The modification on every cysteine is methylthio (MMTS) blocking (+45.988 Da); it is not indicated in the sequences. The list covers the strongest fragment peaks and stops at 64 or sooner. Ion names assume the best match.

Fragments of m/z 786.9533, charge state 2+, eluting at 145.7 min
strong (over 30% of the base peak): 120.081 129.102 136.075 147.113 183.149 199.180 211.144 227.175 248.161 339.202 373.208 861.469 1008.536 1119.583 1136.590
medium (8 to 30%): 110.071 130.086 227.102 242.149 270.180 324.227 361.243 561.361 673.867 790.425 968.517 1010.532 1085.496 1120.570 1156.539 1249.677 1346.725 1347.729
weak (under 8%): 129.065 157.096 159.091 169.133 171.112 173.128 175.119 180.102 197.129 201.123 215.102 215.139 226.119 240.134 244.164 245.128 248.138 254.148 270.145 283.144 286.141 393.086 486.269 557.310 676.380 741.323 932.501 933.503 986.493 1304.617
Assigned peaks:
y1+	147.11
y2+	248.16
y3+	361.24
y5+	561.36
y6+	676.38
y7+	790.43
y8+	861.47
y9+	1008.54
y10+	1136.59
y11+	1249.68
y12+	1346.73
y12++	673.87
b2+	227.18
b3+	324.23
y1-H2O+	129.10
y1-NH3+	130.09
a2+	199.18
int(SL-CO)	173.13
int(LP-CO)	183.15
int(IT-H2O)	197.13
int(SL)	201.12
int(LP)	211.14
int(IT)	215.14
int(LQ)	242.15
int(PLQ)	339.20
int(PLQF)	486.27
int(PLQFA)	557.31
imm(F)	120.08
y12+ isotope	1347.73
Best candidate: ILPLQFANDSLITK
Assignment confidence: 99%
Modified residues: none | Monoisotopic mass: 1571.8923 Da | Intensity explained: 70% | Bonds covered: 11 of 13 | Species: Saccharomyces cerevisiae | Measured neutral mass: 1571.892 Da

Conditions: This sample is of Saccharomyces cerevisiae origin. Conditions of this sample: material: whole cell lysate, affinity pulldown eluate; medium: YPD; time: mid-exponential phase. Proteolysis: trypsin. The data come from Q Exactive.